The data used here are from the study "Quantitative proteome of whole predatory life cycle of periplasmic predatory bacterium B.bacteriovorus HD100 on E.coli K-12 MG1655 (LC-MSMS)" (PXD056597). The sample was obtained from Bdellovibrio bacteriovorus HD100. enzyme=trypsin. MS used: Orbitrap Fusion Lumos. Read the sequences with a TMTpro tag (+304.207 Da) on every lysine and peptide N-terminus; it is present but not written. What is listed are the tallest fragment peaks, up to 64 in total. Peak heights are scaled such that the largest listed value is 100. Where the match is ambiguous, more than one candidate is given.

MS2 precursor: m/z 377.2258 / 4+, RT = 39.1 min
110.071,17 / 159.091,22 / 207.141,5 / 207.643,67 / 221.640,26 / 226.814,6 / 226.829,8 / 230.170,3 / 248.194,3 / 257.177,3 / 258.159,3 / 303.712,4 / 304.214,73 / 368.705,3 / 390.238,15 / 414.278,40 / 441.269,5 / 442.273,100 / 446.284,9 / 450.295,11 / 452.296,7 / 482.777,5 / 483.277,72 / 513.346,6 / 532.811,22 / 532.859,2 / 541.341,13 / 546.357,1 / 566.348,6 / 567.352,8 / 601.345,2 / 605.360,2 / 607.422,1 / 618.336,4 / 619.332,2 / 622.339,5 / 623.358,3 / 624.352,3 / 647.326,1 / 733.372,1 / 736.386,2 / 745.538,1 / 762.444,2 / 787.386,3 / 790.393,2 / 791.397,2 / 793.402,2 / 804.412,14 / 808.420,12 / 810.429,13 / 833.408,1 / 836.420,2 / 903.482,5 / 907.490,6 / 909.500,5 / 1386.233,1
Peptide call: HVWGDKR (90%)
Mods: only the fixed ones
Monoisotopic mass: 1504.8760 Da
Precursor mass error: -1.2 ppm
Explained intensity: 62%
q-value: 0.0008
Protein: L-lysine 6-monooxygenase (Bd1573, Q6MMQ3)
Species: Bdellovibrio bacteriovorus
Neutral mass: 1504.874 Da
Order taken from the database: G4-D5, K6-R7
Labelled peaks:
110.071,17 (H immonium) / 159.091,22 (W immonium) / 207.141,5 (unassigned) / 207.643,67 (unassigned) / 221.640,26 (b1^2+) / 226.814,6 (unassigned) / 226.829,8 (unassigned) / 230.170,3 (unassigned) / 248.194,3 (unassigned) / 257.177,3 (unassigned) / 258.159,3 (unassigned) / 303.712,4 (unassigned) / 304.214,73 (y2^2+) / 368.705,3 (unassigned) / 390.238,15 (y4^2+) / 414.278,40 (a1) / 441.269,5 (unassigned) / 442.273,100 (b1) / 446.284,9 (unassigned) / 450.295,11 (unassigned) / 452.296,7 (unassigned) / 482.777,5 (unassigned) / 483.277,72 (y5^2+) / 513.346,6 (a2) / 532.811,22 (y6^2+) / 532.859,2 (unassigned) / 541.341,13 (b2) / 546.357,1 (unassigned) / 566.348,6 (unassigned) / 567.352,8 (unassigned) / 601.345,2 (unassigned) / 605.360,2 (int(GDK)) / 607.422,1 (y2) / 618.336,4 (unassigned) / 619.332,2 (unassigned) / 622.339,5 (unassigned) / 623.358,3 (unassigned) / 624.352,3 (unassigned) / 647.326,1 (unassigned) / 733.372,1 (unassigned) / 736.386,2 (unassigned) / 745.538,1 (unassigned) / 762.444,2 (y4-NH3) / 787.386,3 (unassigned) / 790.393,2 (unassigned) / 791.397,2 (unassigned) / 793.402,2 (unassigned) / 804.412,14 (unassigned) / 808.420,12 (unassigned) / 810.429,13 (unassigned) / 833.408,1 (unassigned) / 836.420,2 (unassigned) / 903.482,5 (unassigned) / 907.490,6 (unassigned) / 909.500,5 (unassigned) / 1386.233,1 (unassigned)